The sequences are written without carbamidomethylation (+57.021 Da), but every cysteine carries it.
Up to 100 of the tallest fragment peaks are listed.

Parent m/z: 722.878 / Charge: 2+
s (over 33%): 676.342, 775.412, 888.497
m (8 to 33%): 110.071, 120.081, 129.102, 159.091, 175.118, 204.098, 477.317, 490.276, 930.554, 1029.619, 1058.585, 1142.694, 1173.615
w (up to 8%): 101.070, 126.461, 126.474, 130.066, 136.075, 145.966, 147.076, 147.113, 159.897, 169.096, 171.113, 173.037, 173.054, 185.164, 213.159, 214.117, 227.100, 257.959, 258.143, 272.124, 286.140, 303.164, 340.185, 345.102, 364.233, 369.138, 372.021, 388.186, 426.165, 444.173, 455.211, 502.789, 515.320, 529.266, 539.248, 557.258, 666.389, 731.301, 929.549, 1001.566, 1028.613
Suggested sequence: DGVN[Deamidated]GILVGEAIMR [99%]
Mods: deamidation on N4 | Intensity explained: 61% | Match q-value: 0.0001 | Species: Sordaria macrospora
What each peak is:
175.118,y1
490.276,y4
676.342,y6
775.412,y7
888.497,y8
1001.566,y9
1058.585,y10
1173.615,y11
173.054,b2
272.124,b3
444.173,b5
557.258,b6
369.138,b4-H2O
426.165,b5-H2O
539.248,b6-H2O
171.113,int. GI
185.164,int. LV-CO
213.159,int. LV
286.140,int. N[Deamidated]GI

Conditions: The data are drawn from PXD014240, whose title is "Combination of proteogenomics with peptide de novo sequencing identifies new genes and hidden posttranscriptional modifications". The sample originates from Sordaria macrospora. Sample details: strain: R19027 (wild type); genotype: wild type; genome: PRJNA391581; material: mycelium; time: 7 days; medium: BMM liquid medium; method: trypsin digestion, pH 8. Proteins were subjected to digestion with trypsin.